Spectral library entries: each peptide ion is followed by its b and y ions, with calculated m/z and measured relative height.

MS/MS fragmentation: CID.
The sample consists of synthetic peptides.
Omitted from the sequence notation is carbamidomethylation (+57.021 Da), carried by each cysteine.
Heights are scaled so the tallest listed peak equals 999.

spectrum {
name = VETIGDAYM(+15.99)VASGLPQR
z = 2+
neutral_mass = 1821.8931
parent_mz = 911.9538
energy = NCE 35
Ion m/z	I	annotation
330.166	20	b3
400.230	959	y3
443.250	20	b4
513.314	150	y4
570.336	380	y5
615.298	50	b6
657.368	589	y6
686.336	70	b7
690.832	10	y13²⁺
728.405	400	y7
747.375	70	y14²⁺
797.898	160	y15²⁺
827.473	180	y8
849.399	70	b8
974.509	190	y9
996.434	60	b9
1095.503	120	b10
1137.572	250	y10
1166.540	240	b11
1208.609	150	y11
1253.572	120	b12
1310.593	100	b13
1323.636	110	y12
1380.658	250	y13
1423.677	999	b14
1493.742	20	y14
1594.789	20	y15
1648.789	80	b16
}

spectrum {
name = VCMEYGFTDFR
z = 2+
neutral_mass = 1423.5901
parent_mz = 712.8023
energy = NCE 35
Ion m/z	I	annotation
391.147	240	b3
453.211	30	y7²⁺
517.733	20	y8²⁺
538.262	250	y4
685.330	300	y5
740.274	809	b6
887.343	999	b7
1034.458	380	y8
}

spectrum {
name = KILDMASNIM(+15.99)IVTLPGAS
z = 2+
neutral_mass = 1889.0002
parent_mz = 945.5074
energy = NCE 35
Ion m/z	I	annotation
331.161	306	y4
444.245	64	y5
545.293	64	y6
601.338	16	b5
623.830	48	b11²⁺
644.361	81	y7
672.375	32	b6
673.365	32	b12²⁺
723.888	32	b13²⁺
757.445	97	y8
759.407	81	b7
780.430	81	b14²⁺
828.957	113	b15²⁺
857.468	113	b16²⁺
873.450	97	b8
892.986	999	b17²⁺
904.481	97	y9
986.534	64	b9
1017.565	32	y10
1131.608	64	y11
1133.569	64	b10
1218.640	32	y12
1246.653	161	b11
1289.677	16	y13
1345.722	177	b12
1446.770	97	b13
1559.854	758	b14
1648.828	32	y16
}

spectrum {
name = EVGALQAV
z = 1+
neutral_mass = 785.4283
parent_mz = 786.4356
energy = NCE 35
Ion m/z	I	annotation
317.182	100	y3
357.177	30	b4
430.266	90	y4
470.261	130	b5
501.303	20	y5
558.325	150	y6
598.320	390	b6
657.393	10	y7
669.357	999	b7
}

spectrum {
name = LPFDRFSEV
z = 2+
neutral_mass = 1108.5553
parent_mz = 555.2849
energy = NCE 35
Ion m/z	I	annotation
211.144	40	b2
358.213	20	b3
432.224	20	b7²⁺
450.217	50	y7²⁺
473.239	40	b4
481.229	20	y4
496.745	340	b8²⁺
498.743	999	y8²⁺
629.341	20	b5
637.330	30	y5
752.357	70	y6
776.409	30	b6
863.441	60	b7
899.426	220	y7
992.484	50	b8
996.479	80	y8
}

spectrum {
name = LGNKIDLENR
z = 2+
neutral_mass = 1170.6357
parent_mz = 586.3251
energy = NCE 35
Ion m/z	I	annotation
175.119	20	y1
285.156	70	b3
289.162	210	y2
413.251	170	b4
418.204	90	y3
442.248	10	b8²⁺
444.251	120	y7²⁺
499.269	20	b9²⁺
501.272	210	y8²⁺
526.335	260	b5
529.783	220	y9²⁺
531.289	460	y4
641.362	230	b6
646.315	959	y5
754.446	50	b7
759.400	999	y6
883.488	160	b8
887.495	120	y7
997.531	40	b9
1001.537	20	y8
}

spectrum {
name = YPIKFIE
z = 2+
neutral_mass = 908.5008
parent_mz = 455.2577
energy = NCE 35
Ion m/z	I	annotation
148.060	100	y1
261.145	170	y2
325.189	20	b5²⁺
374.207	999	b3
381.731	60	b6²⁺
408.213	20	y3
502.302	30	b4
536.308	110	y4
649.371	450	b5
746.445	280	y6
762.455	260	b6
}

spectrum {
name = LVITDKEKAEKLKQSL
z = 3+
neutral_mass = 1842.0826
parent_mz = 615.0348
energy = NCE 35
Ion m/z	I	annotation
213.160	50	b2
458.777	30	y8²⁺
475.287	20	y4
499.798	10	b9²⁺
522.824	50	y9²⁺
542.318	40	b5
564.319	20	b10²⁺
587.346	20	y10²⁺
588.372	40	y5
628.366	30	b11²⁺
651.393	110	y11²⁺
684.909	10	b12²⁺
708.906	100	y12²⁺
716.466	50	y6
748.956	20	b13²⁺
759.430	290	y13²⁺
799.456	30	b7
812.985	40	b14²⁺
815.972	999	y14²⁺
845.509	20	y7
856.501	30	b15²⁺
865.507	80	y15²⁺
916.546	30	y8
927.551	10	b8
1044.641	10	y9
}

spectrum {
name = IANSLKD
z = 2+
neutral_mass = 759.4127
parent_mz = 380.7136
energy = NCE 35
Ion m/z	I	annotation
134.045	70	y1
185.128	380	b2
262.140	60	y2
288.653	30	y5²⁺
299.171	80	b3
314.195	80	b6²⁺
324.172	889	y6²⁺
375.224	330	y3
386.203	10	b4
462.256	120	y4
499.287	120	b5
576.299	999	y5
627.382	120	b6
647.336	250	y6
}

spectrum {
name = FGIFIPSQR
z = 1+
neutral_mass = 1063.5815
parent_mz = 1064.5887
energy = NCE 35
Ion m/z	I	annotation
318.181	116	b3
390.210	70	y3
465.250	372	b4
487.262	999	y4
578.334	163	b5
600.346	395	y5
675.386	46	b6
747.415	302	y6
860.499	186	y7
890.477	93	b8
917.520	116	y8
}

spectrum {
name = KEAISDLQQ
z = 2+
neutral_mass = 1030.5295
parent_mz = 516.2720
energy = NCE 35
Ion m/z	I	annotation
147.076	60	y1
258.145	180	b2
275.135	110	y2
329.182	70	b3
379.208	40	b7²⁺
388.219	80	y3
442.266	699	b4
443.237	240	b8²⁺
503.246	120	y4
529.298	140	b5
590.278	500	y5
644.325	130	b6
703.362	90	y6
757.409	300	b7
774.399	50	y7
885.468	999	b8
903.442	30	y8
}

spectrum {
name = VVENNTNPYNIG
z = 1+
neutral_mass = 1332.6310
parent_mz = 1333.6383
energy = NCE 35
Ion m/z	I	annotation
563.282	30	y5
677.325	20	y6
771.363	80	b7
1006.459	20	y9
1031.479	60	b9
1135.501	40	y10
1145.522	160	b10
1258.606	999	b11
}

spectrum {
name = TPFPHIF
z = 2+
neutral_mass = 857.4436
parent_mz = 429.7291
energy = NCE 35
Ion m/z	I	annotation
166.086	120	y1
199.108	240	b2
257.145	20	y4²⁺
279.170	240	y2
290.648	80	b5²⁺
330.679	629	y5²⁺
346.176	190	b3
347.190	519	b6²⁺
379.205	999	y6²⁺
416.229	120	y3
513.282	330	y4
580.288	539	b5
660.350	490	y5
693.372	160	b6
757.403	60	y6
}